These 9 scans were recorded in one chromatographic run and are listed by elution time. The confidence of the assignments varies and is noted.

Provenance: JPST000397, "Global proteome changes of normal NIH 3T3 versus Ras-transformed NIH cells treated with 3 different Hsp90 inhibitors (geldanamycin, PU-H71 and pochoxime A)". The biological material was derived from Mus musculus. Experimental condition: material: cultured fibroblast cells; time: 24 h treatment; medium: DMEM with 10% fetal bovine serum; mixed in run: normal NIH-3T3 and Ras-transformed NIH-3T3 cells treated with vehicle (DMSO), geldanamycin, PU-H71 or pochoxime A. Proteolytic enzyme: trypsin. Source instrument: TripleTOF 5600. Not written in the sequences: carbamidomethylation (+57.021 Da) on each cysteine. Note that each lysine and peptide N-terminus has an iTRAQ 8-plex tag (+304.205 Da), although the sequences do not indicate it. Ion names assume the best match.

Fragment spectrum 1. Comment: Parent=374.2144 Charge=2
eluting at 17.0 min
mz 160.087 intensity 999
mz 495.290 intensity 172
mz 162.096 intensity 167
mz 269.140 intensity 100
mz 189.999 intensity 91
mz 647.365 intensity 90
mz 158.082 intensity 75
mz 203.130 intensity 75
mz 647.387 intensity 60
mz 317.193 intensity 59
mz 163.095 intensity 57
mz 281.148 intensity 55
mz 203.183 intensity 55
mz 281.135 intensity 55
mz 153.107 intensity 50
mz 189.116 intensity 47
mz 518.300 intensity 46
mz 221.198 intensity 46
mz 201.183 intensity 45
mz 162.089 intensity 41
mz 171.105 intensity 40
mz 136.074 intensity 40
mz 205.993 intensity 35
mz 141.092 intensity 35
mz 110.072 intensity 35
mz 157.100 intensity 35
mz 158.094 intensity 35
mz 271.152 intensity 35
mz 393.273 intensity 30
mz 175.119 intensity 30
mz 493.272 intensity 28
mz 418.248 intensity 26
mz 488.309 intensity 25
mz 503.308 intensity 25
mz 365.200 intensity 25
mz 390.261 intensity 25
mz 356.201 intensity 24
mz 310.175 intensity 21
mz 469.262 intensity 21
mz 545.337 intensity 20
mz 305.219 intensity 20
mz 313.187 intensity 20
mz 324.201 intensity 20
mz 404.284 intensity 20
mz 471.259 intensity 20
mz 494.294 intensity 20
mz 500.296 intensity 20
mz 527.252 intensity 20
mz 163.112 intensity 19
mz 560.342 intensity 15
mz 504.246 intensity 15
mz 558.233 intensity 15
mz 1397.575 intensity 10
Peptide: no peptide assigned
Observed mass: 746.414 Da

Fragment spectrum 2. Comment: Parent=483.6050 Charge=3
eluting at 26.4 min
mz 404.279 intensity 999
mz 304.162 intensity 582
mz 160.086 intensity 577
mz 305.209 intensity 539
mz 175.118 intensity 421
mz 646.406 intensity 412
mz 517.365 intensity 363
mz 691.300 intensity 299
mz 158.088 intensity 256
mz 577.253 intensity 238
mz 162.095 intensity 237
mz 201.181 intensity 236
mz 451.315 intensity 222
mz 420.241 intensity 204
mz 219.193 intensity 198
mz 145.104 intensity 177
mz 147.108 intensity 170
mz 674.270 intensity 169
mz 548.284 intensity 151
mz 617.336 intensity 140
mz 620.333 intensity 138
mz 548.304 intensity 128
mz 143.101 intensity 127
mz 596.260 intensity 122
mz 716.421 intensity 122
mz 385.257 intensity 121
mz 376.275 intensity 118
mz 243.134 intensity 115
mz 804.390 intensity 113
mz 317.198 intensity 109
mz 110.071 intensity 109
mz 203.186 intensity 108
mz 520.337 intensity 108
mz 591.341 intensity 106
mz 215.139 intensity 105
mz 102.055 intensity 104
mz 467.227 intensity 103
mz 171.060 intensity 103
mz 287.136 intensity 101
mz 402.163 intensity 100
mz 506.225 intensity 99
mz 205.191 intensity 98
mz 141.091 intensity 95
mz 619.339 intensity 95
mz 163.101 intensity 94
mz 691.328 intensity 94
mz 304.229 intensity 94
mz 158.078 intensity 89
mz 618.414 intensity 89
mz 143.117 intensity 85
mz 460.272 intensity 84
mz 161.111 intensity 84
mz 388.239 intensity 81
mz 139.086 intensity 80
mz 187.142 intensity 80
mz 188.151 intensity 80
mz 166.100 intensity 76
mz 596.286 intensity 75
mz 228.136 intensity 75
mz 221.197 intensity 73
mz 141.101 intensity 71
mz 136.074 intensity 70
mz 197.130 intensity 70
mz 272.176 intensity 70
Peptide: unassigned
Observed mass: 1447.793 Da

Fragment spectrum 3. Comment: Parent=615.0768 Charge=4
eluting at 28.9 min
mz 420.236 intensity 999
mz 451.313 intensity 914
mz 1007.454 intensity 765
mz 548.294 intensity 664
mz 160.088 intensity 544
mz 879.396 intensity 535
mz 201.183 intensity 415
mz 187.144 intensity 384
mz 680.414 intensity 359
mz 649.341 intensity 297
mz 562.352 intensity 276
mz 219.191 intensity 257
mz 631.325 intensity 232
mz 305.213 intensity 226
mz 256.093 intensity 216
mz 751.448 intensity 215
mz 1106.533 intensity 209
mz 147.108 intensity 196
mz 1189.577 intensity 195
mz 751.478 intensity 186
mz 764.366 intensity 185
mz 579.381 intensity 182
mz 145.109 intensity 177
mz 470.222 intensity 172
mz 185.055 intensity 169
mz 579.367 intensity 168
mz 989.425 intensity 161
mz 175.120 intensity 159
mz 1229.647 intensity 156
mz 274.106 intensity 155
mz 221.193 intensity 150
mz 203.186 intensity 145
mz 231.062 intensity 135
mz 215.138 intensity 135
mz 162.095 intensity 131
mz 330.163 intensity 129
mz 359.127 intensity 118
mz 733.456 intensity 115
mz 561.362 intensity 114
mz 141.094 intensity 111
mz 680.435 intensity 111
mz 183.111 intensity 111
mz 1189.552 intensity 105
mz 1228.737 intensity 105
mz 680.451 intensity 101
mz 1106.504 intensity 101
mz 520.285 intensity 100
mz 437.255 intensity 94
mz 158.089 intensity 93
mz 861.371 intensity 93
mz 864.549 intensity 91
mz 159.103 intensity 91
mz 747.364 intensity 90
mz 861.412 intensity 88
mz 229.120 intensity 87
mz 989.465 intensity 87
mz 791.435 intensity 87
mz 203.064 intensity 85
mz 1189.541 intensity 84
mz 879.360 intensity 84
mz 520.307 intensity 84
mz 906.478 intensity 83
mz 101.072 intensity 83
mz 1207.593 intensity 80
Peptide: none found
Observed mass: 2456.278 Da

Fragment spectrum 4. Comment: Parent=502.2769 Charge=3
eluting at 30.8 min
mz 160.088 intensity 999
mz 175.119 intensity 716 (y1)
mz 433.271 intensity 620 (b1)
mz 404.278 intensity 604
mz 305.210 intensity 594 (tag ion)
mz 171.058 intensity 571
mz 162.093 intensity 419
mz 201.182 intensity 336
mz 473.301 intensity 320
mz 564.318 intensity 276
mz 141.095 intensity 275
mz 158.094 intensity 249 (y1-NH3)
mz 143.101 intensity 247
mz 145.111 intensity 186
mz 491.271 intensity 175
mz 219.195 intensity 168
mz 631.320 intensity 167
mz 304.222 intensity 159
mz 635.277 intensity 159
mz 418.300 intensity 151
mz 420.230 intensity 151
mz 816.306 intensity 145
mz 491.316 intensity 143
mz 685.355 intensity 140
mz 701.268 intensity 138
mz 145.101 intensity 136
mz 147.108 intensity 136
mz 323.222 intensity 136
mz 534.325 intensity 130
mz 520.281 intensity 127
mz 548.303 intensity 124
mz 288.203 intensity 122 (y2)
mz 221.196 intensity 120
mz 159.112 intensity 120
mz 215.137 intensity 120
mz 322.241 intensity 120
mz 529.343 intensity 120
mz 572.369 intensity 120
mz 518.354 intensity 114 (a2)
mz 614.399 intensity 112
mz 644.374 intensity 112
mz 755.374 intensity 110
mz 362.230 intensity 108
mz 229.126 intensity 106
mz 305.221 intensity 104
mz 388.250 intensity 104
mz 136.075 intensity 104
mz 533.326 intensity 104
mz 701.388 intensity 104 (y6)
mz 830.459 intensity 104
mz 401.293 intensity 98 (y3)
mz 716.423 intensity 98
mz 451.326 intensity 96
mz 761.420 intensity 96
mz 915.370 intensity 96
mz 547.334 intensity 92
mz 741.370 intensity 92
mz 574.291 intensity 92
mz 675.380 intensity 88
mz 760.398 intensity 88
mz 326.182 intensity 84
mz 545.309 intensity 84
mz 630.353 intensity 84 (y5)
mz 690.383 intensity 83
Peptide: QLEEANDLLR - 0.75
Observed mass: 1503.809 Da

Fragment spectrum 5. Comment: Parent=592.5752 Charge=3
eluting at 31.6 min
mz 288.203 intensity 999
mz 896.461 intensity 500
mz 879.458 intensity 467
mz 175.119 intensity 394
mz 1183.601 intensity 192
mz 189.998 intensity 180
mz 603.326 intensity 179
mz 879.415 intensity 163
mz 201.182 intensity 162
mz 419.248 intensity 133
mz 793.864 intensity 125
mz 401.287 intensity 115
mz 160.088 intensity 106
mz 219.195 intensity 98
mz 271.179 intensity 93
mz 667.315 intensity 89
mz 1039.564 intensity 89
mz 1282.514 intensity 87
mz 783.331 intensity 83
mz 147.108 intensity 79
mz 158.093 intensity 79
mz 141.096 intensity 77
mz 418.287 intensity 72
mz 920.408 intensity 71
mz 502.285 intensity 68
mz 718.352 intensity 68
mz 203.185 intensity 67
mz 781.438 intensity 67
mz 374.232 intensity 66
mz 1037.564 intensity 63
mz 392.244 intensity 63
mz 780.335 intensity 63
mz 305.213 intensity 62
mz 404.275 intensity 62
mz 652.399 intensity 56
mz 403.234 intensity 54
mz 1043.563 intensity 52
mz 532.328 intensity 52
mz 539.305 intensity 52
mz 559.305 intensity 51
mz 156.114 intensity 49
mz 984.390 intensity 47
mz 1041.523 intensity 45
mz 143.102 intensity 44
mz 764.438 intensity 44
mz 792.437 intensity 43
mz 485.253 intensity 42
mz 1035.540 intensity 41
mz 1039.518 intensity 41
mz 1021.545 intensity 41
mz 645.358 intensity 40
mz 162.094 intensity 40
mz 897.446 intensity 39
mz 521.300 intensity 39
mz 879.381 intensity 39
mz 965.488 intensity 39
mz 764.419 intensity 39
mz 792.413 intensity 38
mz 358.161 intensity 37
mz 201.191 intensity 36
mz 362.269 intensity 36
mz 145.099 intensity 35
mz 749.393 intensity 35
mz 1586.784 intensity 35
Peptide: none found
Observed mass: 1774.704 Da

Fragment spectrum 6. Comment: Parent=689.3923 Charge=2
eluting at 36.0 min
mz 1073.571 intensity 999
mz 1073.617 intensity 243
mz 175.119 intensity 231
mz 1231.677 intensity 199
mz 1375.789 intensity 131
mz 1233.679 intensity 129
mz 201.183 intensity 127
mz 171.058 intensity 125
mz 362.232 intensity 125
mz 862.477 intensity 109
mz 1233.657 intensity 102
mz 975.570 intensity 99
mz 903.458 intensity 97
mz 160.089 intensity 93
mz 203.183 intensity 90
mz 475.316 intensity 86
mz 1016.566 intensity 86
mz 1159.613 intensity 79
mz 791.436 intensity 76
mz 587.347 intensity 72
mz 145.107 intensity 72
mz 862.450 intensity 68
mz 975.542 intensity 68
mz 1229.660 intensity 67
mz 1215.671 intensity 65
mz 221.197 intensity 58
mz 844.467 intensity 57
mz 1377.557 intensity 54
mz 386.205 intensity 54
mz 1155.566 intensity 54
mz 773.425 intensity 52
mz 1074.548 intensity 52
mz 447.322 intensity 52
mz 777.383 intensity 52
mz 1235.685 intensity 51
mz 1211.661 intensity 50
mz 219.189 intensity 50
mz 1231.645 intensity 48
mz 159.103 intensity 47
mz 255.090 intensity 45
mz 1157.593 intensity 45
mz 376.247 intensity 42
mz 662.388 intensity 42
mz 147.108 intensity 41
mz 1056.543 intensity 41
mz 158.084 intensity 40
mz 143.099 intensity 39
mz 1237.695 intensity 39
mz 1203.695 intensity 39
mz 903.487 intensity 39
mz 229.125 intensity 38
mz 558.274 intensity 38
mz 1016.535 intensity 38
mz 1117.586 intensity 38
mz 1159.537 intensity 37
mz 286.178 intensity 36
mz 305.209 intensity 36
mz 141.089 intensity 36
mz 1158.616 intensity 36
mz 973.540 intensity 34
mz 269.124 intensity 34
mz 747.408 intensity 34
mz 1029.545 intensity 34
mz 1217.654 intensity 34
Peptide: not identified
Observed mass: 1376.770 Da

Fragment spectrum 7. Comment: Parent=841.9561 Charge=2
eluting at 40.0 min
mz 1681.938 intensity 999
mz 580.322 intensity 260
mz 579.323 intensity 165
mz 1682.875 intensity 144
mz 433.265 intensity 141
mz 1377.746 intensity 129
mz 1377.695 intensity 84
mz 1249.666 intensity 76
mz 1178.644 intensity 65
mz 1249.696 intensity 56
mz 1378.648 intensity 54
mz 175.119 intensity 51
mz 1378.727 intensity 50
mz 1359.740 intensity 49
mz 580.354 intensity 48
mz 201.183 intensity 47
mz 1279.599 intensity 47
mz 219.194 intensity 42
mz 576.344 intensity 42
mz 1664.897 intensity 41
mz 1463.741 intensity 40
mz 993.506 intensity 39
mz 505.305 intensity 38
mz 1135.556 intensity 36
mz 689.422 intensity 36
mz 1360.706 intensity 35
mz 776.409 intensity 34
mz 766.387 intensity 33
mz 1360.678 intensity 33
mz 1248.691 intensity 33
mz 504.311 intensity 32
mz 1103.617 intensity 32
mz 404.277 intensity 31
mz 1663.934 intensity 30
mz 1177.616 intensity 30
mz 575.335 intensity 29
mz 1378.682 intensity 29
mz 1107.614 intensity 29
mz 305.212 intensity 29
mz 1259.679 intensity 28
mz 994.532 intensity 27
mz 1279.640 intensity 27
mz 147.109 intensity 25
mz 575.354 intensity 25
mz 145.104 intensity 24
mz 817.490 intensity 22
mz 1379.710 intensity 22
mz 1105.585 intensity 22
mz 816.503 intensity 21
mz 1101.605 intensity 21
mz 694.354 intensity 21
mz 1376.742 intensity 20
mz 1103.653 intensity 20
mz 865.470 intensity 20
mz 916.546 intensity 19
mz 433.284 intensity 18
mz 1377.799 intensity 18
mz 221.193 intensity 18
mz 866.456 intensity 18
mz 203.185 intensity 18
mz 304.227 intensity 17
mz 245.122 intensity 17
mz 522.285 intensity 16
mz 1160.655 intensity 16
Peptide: not identified
Observed mass: 1681.898 Da

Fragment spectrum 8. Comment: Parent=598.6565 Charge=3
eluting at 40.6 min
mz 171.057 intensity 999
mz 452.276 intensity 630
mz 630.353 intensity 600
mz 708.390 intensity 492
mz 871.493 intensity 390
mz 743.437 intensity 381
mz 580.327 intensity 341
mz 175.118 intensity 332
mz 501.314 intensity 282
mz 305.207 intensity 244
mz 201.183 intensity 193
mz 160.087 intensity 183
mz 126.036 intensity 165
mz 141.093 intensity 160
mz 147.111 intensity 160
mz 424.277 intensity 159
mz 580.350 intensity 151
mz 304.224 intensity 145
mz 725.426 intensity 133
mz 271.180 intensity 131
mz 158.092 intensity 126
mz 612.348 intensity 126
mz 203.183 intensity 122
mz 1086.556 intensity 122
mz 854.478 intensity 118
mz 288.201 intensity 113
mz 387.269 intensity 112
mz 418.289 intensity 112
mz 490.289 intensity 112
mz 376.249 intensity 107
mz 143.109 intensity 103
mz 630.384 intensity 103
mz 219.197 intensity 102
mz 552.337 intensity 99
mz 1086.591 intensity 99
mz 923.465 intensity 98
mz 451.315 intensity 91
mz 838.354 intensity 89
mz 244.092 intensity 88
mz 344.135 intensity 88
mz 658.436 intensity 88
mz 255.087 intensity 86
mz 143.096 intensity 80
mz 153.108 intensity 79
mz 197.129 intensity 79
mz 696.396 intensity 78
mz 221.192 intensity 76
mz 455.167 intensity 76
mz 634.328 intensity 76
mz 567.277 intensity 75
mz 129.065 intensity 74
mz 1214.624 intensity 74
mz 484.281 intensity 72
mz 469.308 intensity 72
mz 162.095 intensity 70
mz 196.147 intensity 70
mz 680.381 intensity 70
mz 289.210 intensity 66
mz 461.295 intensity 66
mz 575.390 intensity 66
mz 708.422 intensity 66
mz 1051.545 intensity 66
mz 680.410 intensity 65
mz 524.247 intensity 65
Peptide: no confident match
Observed mass: 1792.948 Da

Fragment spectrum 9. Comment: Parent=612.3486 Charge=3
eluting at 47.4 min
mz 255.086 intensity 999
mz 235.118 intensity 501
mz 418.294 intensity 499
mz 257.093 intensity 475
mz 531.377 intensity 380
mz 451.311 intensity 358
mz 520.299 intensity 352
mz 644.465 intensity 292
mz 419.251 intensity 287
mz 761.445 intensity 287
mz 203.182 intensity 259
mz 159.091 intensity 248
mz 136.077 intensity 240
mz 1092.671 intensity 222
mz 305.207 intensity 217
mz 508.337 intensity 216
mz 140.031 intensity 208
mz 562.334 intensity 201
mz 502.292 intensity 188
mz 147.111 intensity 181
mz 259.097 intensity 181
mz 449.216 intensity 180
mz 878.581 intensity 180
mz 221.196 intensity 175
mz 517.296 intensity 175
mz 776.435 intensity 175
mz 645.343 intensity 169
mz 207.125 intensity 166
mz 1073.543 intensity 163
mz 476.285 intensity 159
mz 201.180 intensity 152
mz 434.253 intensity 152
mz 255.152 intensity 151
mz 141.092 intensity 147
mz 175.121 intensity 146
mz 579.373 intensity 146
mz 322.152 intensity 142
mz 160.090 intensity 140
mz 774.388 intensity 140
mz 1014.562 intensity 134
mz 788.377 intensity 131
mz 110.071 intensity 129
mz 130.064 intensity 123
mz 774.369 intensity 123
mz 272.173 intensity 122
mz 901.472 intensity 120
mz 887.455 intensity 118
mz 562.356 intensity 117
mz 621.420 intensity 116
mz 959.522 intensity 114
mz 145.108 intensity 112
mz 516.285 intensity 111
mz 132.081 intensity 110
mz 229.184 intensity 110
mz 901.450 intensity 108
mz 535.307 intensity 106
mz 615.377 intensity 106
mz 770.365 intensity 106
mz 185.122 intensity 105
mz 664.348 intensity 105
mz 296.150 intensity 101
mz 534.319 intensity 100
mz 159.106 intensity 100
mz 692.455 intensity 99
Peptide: no peptide assigned
Observed mass: 1834.024 Da